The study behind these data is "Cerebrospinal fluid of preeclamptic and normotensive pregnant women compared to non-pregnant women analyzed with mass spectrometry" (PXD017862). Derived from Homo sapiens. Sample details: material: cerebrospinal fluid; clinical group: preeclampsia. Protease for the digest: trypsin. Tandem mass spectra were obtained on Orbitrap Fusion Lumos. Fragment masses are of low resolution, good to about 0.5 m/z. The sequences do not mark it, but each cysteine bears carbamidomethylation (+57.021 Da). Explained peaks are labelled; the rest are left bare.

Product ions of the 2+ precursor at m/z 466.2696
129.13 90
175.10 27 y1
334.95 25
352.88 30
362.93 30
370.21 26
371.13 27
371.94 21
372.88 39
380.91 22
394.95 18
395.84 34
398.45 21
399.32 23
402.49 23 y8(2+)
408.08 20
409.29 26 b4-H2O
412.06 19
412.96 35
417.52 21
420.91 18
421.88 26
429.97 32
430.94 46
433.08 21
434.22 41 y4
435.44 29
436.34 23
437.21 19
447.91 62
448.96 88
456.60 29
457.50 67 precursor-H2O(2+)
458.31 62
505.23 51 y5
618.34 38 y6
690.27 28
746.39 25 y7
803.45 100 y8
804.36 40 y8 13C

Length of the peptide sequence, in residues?
The peptide is 9 residues long.

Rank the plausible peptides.
KGQIAGTTR
Confidence: 99%

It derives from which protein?
Chemokine-like protein TAFA-5 (TAFA5, Q7Z5A7), residues 72 to 80.

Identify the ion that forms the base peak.
The peak at m/z 803.45 belongs to y8, i.e. the last 8 residues (GQIAGTTR), charge 1+.

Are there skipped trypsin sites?
Cleavage was missed after K1, for a total of 1.